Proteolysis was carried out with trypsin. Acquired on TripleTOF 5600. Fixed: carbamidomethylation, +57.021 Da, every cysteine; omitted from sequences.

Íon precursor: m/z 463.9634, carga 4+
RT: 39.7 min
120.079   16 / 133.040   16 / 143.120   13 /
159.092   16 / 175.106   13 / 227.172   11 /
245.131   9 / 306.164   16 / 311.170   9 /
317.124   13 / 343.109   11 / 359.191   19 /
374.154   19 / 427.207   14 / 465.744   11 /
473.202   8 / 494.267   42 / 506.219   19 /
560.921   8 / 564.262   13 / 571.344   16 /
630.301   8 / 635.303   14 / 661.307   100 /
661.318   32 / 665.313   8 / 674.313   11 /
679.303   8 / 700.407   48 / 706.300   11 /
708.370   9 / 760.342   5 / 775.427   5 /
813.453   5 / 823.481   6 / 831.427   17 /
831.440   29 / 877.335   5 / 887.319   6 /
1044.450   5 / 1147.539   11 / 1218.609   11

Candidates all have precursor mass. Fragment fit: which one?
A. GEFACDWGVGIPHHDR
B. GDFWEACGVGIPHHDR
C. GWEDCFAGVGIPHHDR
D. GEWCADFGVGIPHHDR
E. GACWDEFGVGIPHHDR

B: GDFWEACGVGIPHHDR. The counts of b and y ions that match are 7 for A, 9 for B, 6 for C, 6 for D and 6 for E.

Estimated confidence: very high, 99%
Labelled peaks: 494.267 -> y9²⁺; 661.318 -> y5; 831.427 -> y7; 159.092 -> Imm-W; 120.079 -> Imm-F; 427.207 -> y3; 564.262 -> y4; 465.744 -> y8²⁺; 674.313 -> y12²⁺; 1147.539 -> y10; 560.921 -> y14³⁺; 665.313 -> y12-H2O²⁺